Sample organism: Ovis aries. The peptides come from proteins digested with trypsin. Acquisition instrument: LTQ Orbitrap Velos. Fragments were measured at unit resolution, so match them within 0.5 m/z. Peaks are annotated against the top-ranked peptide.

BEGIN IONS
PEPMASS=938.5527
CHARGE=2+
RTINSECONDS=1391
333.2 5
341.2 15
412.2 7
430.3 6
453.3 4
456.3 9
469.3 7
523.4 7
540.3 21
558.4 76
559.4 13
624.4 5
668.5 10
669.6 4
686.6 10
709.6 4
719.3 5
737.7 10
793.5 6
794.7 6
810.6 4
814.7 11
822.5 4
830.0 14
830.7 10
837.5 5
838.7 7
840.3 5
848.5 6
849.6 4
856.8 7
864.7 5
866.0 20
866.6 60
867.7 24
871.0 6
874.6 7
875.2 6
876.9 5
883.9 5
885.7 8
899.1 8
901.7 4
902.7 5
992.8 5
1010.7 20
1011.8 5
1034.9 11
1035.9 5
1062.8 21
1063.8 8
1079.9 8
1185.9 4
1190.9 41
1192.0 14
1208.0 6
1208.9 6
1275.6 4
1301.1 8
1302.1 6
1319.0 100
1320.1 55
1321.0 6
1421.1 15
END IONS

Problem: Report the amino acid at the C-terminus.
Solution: K, that is, lysine.

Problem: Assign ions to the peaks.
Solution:
* 333.2 = y3
* 558.4 = y5
* 686.6 = y6
* 814.7 = y7
* 1010.7 = y9
* 1421.1 = y13
* 456.3 = b4
* 624.4 = b6
* 737.7 = b7
* 866.6 = b8
* 1062.8 = b10
* 1190.9 = b11
* 1319.0 = b12
* 668.5 = y6-H2O
* 992.8 = y9-H2O
* 709.6 = a7
* 838.7 = a8
* 1034.9 = a10
* 559.4 = y5 isotope
* 669.6 = y6-H2O isotope
* 867.7 = b8 isotope
* 1011.8 = y9 isotope
* 1063.8 = b10 isotope
* 1192.0 = b11 isotope
* 1320.1 = b12 isotope

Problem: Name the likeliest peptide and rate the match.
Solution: VSIRPALEPVKKPQDAK
ID confidence: very strong, 99%